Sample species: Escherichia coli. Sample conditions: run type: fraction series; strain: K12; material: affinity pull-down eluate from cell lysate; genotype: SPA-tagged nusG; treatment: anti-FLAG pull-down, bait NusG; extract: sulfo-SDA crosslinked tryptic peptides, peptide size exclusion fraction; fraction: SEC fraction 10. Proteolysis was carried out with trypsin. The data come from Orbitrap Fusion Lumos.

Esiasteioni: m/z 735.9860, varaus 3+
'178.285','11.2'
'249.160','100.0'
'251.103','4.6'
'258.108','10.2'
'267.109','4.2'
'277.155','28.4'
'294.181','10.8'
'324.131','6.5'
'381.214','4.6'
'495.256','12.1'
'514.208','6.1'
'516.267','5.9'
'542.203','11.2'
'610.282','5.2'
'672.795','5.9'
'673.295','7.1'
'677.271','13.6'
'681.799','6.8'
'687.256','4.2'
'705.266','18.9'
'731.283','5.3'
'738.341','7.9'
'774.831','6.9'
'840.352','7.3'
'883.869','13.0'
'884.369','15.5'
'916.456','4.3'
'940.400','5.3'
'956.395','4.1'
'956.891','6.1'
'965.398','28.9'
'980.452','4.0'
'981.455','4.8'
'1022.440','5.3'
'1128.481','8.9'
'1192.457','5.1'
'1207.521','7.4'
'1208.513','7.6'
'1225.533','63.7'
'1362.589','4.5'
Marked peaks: 249.160 a2; 251.103 internal YS; 267.109 internal EH; 277.155 b2; 294.181 y2; 324.131 internal GEH; 381.214 y3; 495.256 y4; 610.282 y5; 672.795 y12-H2O²⁺; 673.295 y12-H2O²⁺+i; 681.799 y12²⁺; 738.341 y6; 774.831 y14²⁺; 840.352 y15²⁺; 883.869 y16²⁺; 884.369 y16²⁺+i; 940.400 y8; 956.395 y17-H2O²⁺; 956.891 b17²⁺; 965.398 y17²⁺; 1128.481 y10; 1207.521 y11-H2O; 1208.513 y11-NH3; 1225.533 y11; 1362.589 y12
Interpretation: YLYSMGEHPSTSDQDNSFK
Reliability: 99%
Modified residues: none
Formula: C95H136N24O35S
Calculated monoisotopic mass: 2204.9321 Da
Bond coverage: 13 of 18
Source protein: Outer membrane protein assembly factor BamA (bamA, P0A942)
Residues: 548-566
Protein's organism: Escherichia coli
Observed mass: 2204.936 Da